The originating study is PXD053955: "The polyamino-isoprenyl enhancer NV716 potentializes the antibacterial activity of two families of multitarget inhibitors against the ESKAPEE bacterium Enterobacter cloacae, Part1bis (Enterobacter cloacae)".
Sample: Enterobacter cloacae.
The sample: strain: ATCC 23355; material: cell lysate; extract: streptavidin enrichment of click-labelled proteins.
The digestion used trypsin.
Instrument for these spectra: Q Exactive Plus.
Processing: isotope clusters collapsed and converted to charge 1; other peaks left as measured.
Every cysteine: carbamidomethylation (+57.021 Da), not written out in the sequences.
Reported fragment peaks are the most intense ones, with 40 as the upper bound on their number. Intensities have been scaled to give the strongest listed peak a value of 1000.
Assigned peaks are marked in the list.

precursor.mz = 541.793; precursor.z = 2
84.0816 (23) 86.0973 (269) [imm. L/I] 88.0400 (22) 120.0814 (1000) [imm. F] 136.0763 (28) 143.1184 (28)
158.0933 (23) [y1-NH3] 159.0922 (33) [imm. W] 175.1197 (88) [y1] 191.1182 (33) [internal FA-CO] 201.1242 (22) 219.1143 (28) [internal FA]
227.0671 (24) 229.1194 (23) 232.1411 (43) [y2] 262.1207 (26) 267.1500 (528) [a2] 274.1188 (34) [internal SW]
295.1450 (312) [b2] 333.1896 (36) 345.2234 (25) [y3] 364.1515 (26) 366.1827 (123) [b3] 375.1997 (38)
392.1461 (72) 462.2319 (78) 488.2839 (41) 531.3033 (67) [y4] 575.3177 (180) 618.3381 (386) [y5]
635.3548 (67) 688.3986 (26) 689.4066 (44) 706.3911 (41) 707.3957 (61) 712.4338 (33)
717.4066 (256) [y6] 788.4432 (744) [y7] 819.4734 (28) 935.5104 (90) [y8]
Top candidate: FFAVSWLGR, very strong, 99%
Mods: none
Formula: C54H75N13O11
Monoisotopic mass: 1081.5709 Da
Bonds covered: 8 of 8
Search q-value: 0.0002
Residues the ladder does not order: none